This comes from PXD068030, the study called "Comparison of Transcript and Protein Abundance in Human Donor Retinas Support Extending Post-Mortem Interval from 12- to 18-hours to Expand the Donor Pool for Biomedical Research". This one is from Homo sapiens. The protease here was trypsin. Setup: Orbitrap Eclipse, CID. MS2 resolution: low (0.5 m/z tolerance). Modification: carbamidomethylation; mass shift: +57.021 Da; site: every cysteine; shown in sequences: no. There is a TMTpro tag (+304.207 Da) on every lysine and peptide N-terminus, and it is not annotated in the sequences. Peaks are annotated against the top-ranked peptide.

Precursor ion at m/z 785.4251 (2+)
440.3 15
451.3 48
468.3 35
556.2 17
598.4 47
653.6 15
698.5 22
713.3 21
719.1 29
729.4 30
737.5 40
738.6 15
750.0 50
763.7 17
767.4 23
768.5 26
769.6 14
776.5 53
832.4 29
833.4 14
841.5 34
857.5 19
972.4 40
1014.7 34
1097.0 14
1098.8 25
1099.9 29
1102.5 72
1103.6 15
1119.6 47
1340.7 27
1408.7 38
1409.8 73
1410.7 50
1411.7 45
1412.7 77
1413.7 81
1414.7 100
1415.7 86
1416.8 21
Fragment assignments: y7 (1102.5), precursor-H2O^2 (776.5), y1 (451.3), b7 (1119.6), y2 (598.4), b6 (972.4), b1 (468.3), b5 (841.5), y3 (729.4), b4 (713.3), y4 (857.5), a1 (440.3), y7 M+1 (1103.6)
Ranking:
  YGGMQMFK - confident
Modified residues: only the fixed ones | Monoisotopic mass: 1568.8340 Da | Mass error: +1.0 ppm | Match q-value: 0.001 | Observed mass: 1568.836 Da | Residues whose order the peaks leave open: G2-M4